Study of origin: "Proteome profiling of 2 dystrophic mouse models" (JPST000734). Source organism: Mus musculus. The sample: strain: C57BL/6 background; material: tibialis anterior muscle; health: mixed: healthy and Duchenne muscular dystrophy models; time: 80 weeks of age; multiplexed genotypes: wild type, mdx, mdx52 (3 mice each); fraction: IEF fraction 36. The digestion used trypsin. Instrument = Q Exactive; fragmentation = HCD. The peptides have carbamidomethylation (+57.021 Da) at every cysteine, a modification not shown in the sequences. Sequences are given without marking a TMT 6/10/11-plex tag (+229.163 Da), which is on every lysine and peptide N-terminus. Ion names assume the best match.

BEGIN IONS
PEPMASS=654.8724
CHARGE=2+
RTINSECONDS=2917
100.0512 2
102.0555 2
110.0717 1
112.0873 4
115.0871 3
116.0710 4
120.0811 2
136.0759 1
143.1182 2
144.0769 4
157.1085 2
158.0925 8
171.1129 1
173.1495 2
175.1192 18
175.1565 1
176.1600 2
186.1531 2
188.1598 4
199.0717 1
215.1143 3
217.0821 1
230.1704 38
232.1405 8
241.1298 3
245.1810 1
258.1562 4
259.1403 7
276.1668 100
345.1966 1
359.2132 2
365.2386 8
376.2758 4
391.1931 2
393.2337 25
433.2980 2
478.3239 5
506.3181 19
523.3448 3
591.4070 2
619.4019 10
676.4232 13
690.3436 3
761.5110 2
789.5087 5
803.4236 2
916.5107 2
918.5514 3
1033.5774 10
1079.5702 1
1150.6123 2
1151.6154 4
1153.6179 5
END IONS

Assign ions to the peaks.
y1+ +R = 175.12, y2+ +T = 276.17, y3+ +D = 391.19, y6+ +GLE = 690.34, y7+ +L = 803.42, y8+ +L = 916.51, b1+ +Y = 393.23, b2+ +L = 506.32, b3+ +L = 619.40, b4+ +G = 676.42, b5+ +L = 789.51, b6+ +E = 918.55, b7+ +D = 1033.58, y1-H2O+ = 157.11, y1-NH3+ = 158.09, y2-H2O+ = 258.16, y2-NH3+ = 259.14, a1+ = 365.24, a2+ = 478.32, a3+ = 591.41, a5+ = 761.51, internal LG-CO = 143.12, internal LG = 171.11, internal DT-H2O = 199.07, internal DT = 217.08, imm(E) = 102.06, imm(R-NH3) = 112.09, imm(Y) = 136.08, cleaved tag = 230.17

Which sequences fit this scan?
{"YLLGLEDTR": "99%"}